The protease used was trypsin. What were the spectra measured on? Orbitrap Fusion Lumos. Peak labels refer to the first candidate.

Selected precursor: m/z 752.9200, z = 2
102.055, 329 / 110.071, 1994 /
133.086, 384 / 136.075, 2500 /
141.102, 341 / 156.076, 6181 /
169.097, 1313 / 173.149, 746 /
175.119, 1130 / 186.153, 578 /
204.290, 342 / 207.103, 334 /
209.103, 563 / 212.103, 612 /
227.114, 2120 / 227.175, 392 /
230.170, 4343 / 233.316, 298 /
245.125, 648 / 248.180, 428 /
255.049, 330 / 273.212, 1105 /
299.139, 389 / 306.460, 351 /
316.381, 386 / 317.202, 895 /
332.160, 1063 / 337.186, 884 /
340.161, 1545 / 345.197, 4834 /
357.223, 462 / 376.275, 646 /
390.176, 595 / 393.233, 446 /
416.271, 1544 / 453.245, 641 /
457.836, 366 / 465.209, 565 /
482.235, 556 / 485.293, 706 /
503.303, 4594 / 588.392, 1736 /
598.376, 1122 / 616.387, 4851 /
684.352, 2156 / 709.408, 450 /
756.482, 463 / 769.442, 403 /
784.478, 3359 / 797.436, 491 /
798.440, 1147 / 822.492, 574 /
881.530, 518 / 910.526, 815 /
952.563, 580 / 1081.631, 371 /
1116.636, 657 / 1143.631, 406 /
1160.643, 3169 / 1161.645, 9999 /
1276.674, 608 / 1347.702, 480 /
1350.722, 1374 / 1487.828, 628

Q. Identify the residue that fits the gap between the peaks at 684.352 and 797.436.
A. They sit 113.084 apart, and that matches leucine or isoleucine (L/I) (residue mass 113.084).

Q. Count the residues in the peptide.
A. Length: 11 residues.

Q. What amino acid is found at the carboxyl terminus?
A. That is arginine (R).

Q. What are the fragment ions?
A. 175.12: y1+ | 482.24: y4+ | 1160.64: y10+ | 345.20: b1+ | 684.35: b4+ | 797.44: b5+ | 910.53: b6+ | 245.13: y2-NH3+ | 465.21: y4-NH3+ | 317.20: a1+ | 769.44: a5+ | 340.16: internal PNQ | 453.25: internal PNQI | 136.08: immonium Y | 230.17: tag ion

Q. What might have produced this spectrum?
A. [TMT6plex]-DPNQILIGYSR
Match confidence: 0.99

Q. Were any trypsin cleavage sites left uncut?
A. No, none.